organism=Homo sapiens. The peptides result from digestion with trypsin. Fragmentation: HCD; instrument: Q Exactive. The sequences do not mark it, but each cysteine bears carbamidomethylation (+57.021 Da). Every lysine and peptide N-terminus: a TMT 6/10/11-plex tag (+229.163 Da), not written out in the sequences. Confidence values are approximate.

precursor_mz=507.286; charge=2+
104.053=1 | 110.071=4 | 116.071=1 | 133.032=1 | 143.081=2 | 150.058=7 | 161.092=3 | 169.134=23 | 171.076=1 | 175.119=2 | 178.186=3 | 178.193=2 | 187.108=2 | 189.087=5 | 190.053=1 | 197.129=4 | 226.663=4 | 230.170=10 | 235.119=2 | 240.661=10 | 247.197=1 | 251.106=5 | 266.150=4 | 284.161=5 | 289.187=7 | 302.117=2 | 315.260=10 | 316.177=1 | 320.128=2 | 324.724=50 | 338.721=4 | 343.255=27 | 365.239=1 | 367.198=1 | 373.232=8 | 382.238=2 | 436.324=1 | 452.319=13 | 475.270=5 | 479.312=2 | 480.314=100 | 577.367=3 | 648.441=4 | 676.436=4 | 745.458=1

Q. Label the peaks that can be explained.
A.
- y1+, 150.06
- y2+, 251.11
- b1+, 343.26
- b2+, 480.31
- b3+, 577.37
- b4+, 676.44
- b4++, 338.72
- b5++, 382.24
- y3-H2O+, 320.13
- b5-H2O+, 745.46
- b5-H2O++, 373.23
- a1+, 315.26
- a2+, 452.32
- a4+, 648.44
- int ST-CO, 161.09
- int PV-CO, 169.13
- int ST-H2O, 171.08
- int VS, 187.11
- int ST, 189.09
- int PV, 197.13
- int HP, 235.12
- int PVS-H2O, 266.15
- int PVS, 284.16
- imm(M), 104.05
- imm(H), 110.07
- cleaved tag, 230.17

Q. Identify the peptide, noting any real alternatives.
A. IHPVSTM (99%)

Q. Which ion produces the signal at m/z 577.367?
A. The peak at m/z 577.367 comes from b3+, that is, the first 3 residues (IHP), charge 1+.

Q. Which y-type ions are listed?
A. y1 and y2.

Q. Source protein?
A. L-lactate dehydrogenase B chain (LDHB, P07195), residues 271 to 277.

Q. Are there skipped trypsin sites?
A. There are none.